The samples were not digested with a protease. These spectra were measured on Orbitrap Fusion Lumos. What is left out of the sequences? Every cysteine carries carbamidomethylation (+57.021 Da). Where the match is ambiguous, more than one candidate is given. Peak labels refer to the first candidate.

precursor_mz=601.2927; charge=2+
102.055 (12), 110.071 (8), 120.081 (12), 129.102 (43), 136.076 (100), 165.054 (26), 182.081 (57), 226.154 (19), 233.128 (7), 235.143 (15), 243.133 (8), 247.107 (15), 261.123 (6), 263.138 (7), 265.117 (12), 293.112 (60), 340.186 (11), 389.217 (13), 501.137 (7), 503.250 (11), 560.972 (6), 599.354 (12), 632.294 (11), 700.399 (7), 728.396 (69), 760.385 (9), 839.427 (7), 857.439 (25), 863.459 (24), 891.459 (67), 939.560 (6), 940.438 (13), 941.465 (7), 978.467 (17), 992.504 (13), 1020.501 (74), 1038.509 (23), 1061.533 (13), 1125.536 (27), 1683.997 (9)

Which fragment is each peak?
182.081: y1, 941.465: y7, 1038.509: y8, 261.123: b2, 389.217: b3, 599.354: b5, 728.396: b6, 891.459: b7, 1020.501: b8, 293.112: y2-H2O, 233.128: a2, 700.399: a6, 863.459: a7, 992.504: a8, 226.154: int PK, 243.133: int IE, 340.186: int PIE, 503.250: int PIEY, 632.294: int PIEYE, 102.055: imm(E), 136.076: imm(Y)

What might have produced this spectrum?
YPKPIEYEY - 0.99

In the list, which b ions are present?
b2, b3, b5, b6, b7 and b8.

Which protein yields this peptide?
Serine/threonine-protein kinase LATS1 (LATS1, O95835, Homo sapiens), residues 1093 to 1101.